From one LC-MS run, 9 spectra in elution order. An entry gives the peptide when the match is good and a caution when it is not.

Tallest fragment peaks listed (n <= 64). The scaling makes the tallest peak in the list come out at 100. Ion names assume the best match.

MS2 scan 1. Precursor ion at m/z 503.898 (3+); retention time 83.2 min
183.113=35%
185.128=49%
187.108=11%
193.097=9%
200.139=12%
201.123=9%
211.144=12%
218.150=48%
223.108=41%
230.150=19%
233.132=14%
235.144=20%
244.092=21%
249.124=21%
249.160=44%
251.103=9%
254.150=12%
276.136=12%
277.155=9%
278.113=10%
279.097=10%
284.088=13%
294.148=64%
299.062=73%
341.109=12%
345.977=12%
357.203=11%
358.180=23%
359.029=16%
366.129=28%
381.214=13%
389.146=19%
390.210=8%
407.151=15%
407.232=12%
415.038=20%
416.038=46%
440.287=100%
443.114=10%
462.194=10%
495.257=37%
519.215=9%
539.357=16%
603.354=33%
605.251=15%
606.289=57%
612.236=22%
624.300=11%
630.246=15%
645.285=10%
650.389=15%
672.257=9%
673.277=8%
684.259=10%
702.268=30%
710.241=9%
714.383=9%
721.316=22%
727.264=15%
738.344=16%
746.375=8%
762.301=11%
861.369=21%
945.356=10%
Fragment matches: 218.150 [y2 +AK]; 381.214 [y3 +Y]; 495.257 [y5 +GG]; 762.301 [y7 +NE(al)]; 861.369 [y8 +V]; 185.128 [b2 +LA]; 200.139 [y2-H2O]; 201.123 [y2-NH3]; 630.246 [y6-H2O]; 254.150 [b3-H2O]
Assignment: LASYDVVNEGGYAK plus an aluminium ion in place of three protons (+23.958 Da), site not determined (40%); or anything else (60%)

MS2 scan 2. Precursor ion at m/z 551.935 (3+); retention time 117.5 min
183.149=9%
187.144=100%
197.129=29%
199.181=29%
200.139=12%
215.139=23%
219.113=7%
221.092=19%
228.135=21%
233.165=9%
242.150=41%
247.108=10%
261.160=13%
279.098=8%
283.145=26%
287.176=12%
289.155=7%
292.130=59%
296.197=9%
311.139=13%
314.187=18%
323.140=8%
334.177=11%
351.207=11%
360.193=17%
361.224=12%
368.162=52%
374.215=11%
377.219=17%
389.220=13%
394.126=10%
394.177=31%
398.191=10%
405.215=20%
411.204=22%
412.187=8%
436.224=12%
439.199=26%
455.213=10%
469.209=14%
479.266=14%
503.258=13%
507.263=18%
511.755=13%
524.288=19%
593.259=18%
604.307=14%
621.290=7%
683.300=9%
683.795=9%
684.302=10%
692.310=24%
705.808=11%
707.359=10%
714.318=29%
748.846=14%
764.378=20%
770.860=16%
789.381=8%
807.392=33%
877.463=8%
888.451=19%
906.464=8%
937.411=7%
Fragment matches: 374.215 [y3 +AQR]; 503.258 [y4 +E]; 604.307 [y5 +T]; 714.318 [y12(2+)]; 770.860 [y13(2+) +I]; 937.411 [b8]; 705.808 [y12-NH3(2+)]; 199.181 [a2]
Assignment: IIANFPENLTEAQR plus a calcium ion in place of two protons (+37.947 Da), site not determined (40%); or anything else (60%)

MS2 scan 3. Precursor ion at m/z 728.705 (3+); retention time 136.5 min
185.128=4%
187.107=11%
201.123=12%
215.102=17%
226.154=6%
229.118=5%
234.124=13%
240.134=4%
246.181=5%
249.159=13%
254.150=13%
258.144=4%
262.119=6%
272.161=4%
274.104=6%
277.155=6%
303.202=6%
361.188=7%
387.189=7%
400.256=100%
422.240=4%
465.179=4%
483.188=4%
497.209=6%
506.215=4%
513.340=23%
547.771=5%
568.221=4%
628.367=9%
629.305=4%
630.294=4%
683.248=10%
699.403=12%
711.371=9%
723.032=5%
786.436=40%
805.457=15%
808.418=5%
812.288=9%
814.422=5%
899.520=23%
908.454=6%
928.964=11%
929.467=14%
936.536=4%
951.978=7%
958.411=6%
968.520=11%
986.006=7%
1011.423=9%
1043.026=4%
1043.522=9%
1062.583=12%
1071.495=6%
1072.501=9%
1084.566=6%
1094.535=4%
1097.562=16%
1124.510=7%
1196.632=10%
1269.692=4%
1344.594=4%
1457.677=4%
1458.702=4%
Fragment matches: 246.181 [y2 +VK]; 303.202 [y3 +G]; 400.256 [y4 +P]; 513.340 [y5 +I]; 628.367 [y6 +D]; 699.403 [y7 +A]; 786.436 [y8 +S]; 899.520 [y9 +L]; 1062.583 [y10 +Y]; 928.964 [y17(2+)]; 1043.026 [y19(2+) +DI]; 215.102 [b2 +VD]; 187.107 [a2]; 723.032 [precursor-NH3(3+)]; 185.128 [int AI]; 201.123 [int IS]; 229.118 [int DI]; 240.134 [int EK-H2O]; 249.159 [int IY-CO]; 254.150 [int PGV]; 258.144 [int EK]; 272.161 [int LSA]; 274.104 [int SAD]; 277.155 [int IY]; 387.189 [int LSAD]; 929.467 [y17(2+)+i]; 1043.522 [y19(2+)+i]
Assignment: VDISEDEKAIYLSADIPGVK + a sodium ion in place of a proton (+21.982 Da) (site open) (90%)

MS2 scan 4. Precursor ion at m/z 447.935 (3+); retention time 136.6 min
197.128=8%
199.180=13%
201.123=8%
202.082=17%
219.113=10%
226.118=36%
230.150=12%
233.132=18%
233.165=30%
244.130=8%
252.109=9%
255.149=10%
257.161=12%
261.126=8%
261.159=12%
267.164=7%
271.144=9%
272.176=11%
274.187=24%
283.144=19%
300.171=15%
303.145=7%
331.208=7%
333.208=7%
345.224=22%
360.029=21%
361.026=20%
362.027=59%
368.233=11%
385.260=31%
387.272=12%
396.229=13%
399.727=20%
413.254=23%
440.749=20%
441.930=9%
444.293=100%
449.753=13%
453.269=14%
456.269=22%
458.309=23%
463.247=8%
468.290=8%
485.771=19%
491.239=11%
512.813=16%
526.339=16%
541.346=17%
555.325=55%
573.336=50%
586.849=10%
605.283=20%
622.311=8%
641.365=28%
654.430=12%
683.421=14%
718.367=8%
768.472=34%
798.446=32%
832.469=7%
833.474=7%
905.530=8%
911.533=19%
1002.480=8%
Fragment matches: 274.187 [y2 +VR]; 387.272 [y3 +I]; 444.293 [y4 +G]; 573.336 [y5 +E]; 798.446 [y7 +D(-h2o)K]; 399.727 [y7(2+)]; 911.533 [y8 +I]; 456.269 [y8(2+)]; 512.813 [y9(2+) +L]; 641.365 [b6]; 449.753 [b8(2+) +KE]; 257.161 [y2-NH3]; 555.325 [y5-H2O]; 683.421 [y6-H2O]; 300.171 [b3-H2O]; 413.254 [b4-H2O]; 526.339 [b5-H2O]; 440.749 [b8-H2O(2+)]; 441.930 [precursor-H2O(3+)]; 226.118 [int D(-h2o)K]; 233.165 [int LF-CO]; 261.159 [int LF]
Assignment: GLFLID(-h2o)KEGIVR (50%); or GLFLIDKE(-h2o)GIVR (30%); or anything else (20%)
The site of the modification is ambiguous.

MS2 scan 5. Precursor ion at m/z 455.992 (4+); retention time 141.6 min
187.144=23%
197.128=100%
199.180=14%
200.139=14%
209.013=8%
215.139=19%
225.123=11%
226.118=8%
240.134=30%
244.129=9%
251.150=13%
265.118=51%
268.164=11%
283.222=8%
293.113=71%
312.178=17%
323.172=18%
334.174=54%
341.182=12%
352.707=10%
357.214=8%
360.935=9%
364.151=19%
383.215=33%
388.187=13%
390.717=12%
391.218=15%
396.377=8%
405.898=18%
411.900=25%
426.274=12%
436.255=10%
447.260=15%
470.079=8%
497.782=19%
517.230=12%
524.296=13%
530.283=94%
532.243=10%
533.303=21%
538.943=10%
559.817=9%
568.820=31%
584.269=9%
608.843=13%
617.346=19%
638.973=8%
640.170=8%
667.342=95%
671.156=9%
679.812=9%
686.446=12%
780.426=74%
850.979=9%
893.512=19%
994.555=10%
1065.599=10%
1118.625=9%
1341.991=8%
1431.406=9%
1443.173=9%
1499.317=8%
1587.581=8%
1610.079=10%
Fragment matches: 312.178 [y2 +HR]; 383.215 [y3 +A]; 530.283 [y4 +F]; 667.342 [y5 +H]; 334.174 [y5(2+)]; 780.426 [y6 +L]; 390.717 [y6(2+)]; 893.512 [y7 +I]; 447.260 [y7(2+)]; 994.555 [y8 +T]; 497.782 [y8(2+)]; 1065.599 [y9 +A]; 533.303 [y9(2+)]; 568.820 [y10(2+) +A]; 617.346 [y11(2+) +P]; 411.900 [y11(3+)]; 225.123 [b2 +(pyro)-EI]; 388.187 [b3 +Y]; 517.230 [b4 +E]; 524.296 [y9-H2O(2+)]; 1118.625 [y10-H2O]; 559.817 [y10-H2O(2+)]; 197.128 [a2]; 187.144 [int TI-CO]; 215.139 [int TI]; 226.118 [int AAT-H2O]; 240.134 [int APA]; 244.129 [int AAT]; 251.150 [int LH]; 265.118 [int YE-CO]; 293.113 [int YE]; 341.182 [int PAAT]; 357.214 [int AATI]; 364.151 [int YEA]
Assignment: (pyro)-EIYEAPAATILHFAHR (70%); or anything else (30%)

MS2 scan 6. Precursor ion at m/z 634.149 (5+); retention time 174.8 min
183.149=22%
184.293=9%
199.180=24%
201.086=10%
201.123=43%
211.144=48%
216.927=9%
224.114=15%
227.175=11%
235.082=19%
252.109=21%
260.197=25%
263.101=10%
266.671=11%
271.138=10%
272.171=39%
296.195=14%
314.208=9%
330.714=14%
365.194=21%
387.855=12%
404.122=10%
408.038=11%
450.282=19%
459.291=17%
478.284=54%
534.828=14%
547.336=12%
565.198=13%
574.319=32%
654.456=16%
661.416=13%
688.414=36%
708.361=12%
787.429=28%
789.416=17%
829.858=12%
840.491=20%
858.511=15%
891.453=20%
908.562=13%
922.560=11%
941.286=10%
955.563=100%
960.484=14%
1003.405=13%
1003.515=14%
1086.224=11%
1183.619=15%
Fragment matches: 260.197 [y2 +LK]; 459.291 [y4 +AQ]; 574.319 [y5 +D]; 787.429 [y7 +NV]; 891.453 [y16(2+)]; 227.175 [b2 +IL]; 688.414 [b6]; 547.336 [b10-NH3(2+)]; 199.180 [a2]; 365.194 [int LNH]
Assignment: ILNHPLIPLVHHGMVGKFNNFNVDAQLK via the M+1 peak (85%); or anything else (15%)

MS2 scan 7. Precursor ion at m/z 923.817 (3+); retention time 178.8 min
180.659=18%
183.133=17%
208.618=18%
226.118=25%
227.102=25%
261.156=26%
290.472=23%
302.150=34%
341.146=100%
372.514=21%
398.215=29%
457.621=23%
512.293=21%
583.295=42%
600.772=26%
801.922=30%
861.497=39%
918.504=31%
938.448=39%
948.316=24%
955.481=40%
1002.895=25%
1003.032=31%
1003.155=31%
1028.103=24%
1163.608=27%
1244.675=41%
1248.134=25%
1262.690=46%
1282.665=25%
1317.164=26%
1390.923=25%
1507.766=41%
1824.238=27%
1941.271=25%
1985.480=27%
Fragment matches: 261.156 [y3 +GGK]; 398.215 [y4 +H]; 583.295 [y6 +NA]; 955.481 [y9 +QMI]; 1282.665 [y12 +DLV]; 1507.766 [y14 +PQ]; 302.150 [b3 +PGF]; 512.293 [b5 +PI]; 861.497 [b8 +VLH]; 1163.608 [b12]; 1262.690 [b13 +V]; 801.922 [b16(2+) +PQD]; 938.448 [y9-NH3]; 1244.675 [b13-H2O]; 226.118 [int PQ]; 341.146 [int PQD]
Assignment: PGFPIVLHGASSVPQDLVQMINAHGGK (90%)

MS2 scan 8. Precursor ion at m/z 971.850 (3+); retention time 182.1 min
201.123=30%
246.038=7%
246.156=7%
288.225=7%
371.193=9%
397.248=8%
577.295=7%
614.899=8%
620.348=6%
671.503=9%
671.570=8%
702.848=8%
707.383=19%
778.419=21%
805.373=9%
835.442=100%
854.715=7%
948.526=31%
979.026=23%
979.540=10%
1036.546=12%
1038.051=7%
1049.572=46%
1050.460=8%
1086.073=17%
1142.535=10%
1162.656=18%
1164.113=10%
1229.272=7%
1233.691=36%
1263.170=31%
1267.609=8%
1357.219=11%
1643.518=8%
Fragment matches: 246.156 [y2 +AR]; 707.383 [y7]; 778.419 [y8 +A]; 835.442 [y9 +G]; 948.526 [y10 +L]; 1049.572 [y11 +T]; 1162.656 [y12 +L]; 1233.691 [y13 +A]; 1036.546 [y20(2+)]; 1086.073 [y21(2+) +V]; 1164.113 [y23(2+) +GV]; 1263.170 [y25(2+) +PT]; 1357.219 [y27(2+) +TS]; 201.123 [b2 +TV]; 1142.535 [b11]; 371.193 [b4-H2O]
Assignment: TVTSPTGVVDYPINTIALTLGAGGTFVAR, carrying a sodium ion in place of a proton (+21.982 Da) at an undetermined site (90%)

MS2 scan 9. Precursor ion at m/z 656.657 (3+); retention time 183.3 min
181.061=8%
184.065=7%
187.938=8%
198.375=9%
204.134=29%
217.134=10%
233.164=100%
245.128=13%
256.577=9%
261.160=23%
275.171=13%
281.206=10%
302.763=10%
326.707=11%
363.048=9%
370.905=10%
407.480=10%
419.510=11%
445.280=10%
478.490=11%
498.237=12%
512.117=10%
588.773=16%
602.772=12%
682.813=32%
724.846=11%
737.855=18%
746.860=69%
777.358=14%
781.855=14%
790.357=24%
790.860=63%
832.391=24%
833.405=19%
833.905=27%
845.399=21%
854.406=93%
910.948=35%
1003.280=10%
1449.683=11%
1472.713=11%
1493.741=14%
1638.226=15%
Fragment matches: 204.134 [y2 +GK]; 275.171 [y3 +A]; 445.280 [y5 +GL]; 746.860 [y14(2+)]; 854.406 [y16(2+) +SQ]; 910.948 [y17(2+) +L]; 261.160 [b2 +FL]; 737.855 [y14-H2O(2+)]; 845.399 [y16-H2O(2+)]; 233.164 [a2]; 217.134 [int PF-CO]; 245.128 [int PF]
Assignment: FLSQPFFVAEAFTGLAGK with a calcium ion in place of two protons (+37.947 Da); the site is not settled (40%); or anything else (60%)

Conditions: The sample was obtained from Chlorobaculum tepidum TLS. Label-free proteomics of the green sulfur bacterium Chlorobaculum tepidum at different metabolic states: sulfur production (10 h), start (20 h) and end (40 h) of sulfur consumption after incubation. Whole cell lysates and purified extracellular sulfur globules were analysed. Conditions of this sample: material: whole cell lysate; time: 40 hours post incubation. Proteins were proteolysed with trypsin. MS2 fragmentation method: HCD.